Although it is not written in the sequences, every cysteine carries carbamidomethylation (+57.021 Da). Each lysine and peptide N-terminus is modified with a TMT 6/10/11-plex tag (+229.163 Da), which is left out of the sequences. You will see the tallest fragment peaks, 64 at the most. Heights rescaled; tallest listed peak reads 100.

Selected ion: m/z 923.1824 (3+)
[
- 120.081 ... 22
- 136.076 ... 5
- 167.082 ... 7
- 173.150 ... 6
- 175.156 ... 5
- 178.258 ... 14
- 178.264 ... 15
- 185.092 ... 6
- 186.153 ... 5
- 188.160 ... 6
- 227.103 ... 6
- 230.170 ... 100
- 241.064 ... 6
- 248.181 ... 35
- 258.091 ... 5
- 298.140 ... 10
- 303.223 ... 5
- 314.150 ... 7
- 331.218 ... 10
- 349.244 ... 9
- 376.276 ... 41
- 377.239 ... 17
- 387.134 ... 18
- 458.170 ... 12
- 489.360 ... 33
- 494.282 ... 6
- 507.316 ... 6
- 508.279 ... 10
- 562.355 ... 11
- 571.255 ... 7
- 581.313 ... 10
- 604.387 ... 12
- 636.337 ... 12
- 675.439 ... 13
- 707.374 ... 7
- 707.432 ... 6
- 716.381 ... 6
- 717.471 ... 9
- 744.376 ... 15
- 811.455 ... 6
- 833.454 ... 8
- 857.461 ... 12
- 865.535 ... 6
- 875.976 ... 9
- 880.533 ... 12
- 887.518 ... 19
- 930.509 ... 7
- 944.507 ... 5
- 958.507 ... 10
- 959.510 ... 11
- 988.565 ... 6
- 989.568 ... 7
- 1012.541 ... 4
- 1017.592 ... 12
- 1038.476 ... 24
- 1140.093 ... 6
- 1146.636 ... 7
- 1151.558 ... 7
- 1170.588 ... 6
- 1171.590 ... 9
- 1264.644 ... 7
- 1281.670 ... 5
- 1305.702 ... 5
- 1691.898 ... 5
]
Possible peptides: {"FMQASEDLLKEHYIDLK": "99%"}
PTMs: only the fixed ones; Chemical formula: C118[13C]12H206N25[15N]3O35S; Monoisotopic mass: 2766.5235 Da; Mass error: +0.7 ppm; Bonds covered: 14 of 16; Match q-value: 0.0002; Protein's organism: Cricetulus griseus; Order taken from the database: S5-D7
Annotation: 120.081 is F immonium; 136.076 is Y immonium; 230.170 is whole tag; 349.244 is a1; 376.276 is y1; 377.239 is b1; 489.360 is y2; 508.279 is b2; 604.387 is y3; 636.337 is b3; 707.374 is b4; 717.471 is y4; 811.455 is b10^2; 865.535 is y10^2; 875.976 is b11^2; 880.533 is y5; 944.507 is b12^2; 1017.592 is y6; 1038.476 is b7; 1140.093 is b15^2; 1146.636 is y7; 1151.558 is b8; 1264.644 is b9
Likely co-fragmented peptide: TYSYLTPDLWK, charge 2, m/z 923.01; its peaks: 494.282 is b2; 562.355 is y2; 581.313 is b3; 675.439 is y3; 744.376 is b4; 857.461 is b5; 887.518 is y5; 958.507 is b6; 988.565 is y6; 1170.588 is b8

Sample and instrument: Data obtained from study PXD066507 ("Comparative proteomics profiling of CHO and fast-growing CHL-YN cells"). Species sampled: Cricetulus griseus. Recorded for this sample: tmt channels: CHO-K1-IgG cells, CHL-YN-IgG cells, lung tissue (triplicates); fraction: 12. Enzyme used for proteolysis: trypsin. Setup: Orbitrap Fusion Lumos, HCD.